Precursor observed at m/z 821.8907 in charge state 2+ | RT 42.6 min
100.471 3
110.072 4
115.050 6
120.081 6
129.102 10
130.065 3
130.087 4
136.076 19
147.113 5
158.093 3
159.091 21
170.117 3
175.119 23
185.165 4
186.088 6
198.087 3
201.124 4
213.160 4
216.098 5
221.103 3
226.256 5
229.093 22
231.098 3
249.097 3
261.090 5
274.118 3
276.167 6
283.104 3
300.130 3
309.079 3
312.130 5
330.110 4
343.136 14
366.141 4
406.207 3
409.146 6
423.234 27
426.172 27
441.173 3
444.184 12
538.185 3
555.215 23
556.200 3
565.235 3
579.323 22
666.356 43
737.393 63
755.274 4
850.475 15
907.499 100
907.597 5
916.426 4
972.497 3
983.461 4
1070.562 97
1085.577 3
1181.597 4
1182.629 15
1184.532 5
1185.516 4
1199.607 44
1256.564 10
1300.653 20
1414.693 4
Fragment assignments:
- 175.119: y1
- 276.167: y2
- 423.234: y3
- 579.323: y5
- 666.356: y6
- 737.393: y7
- 850.475: y8
- 907.499: y9
- 1070.562: y10
- 1199.607: y11
- 1300.653: y12
- 1414.693: y13
- 115.050: b1
- 229.093: b2
- 343.136: b3
- 444.184: b4
- 158.093: y1-NH3
- 406.207: y3-NH3
- 1181.597: y11-H2O
- 426.172: b4-H2O
- 555.215: b5-H2O
- 556.200: b5-NH3
- 198.087: int NT-H2O
- 216.098: int NT
- 231.098: int TE
- 120.081: imm. F
- 136.076: imm. Y
Likeliest peptide: [Carbamyl]-ANNTEYGLASGVFTR (confidence 0.85)
Modified residues: carbamylation on the N-terminus | Molecular formula: C70H107N21O25 | Precursor error: -4.8 ppm | Intensity explained: 77% | Species: Mus musculus | Observed mass: 1641.767 Da | Order not shown by the fragments: G11-V12

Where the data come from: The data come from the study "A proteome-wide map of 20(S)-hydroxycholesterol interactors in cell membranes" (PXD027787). Species sampled: Mus musculus. Sample details: strain: NIH3T3; material: cell lysate; extract: biotinylated 20(S)-hydroxycholesterol probe pulldown. Peptides were produced with trypsin as the protease. The data were collected using HCD fragmentation.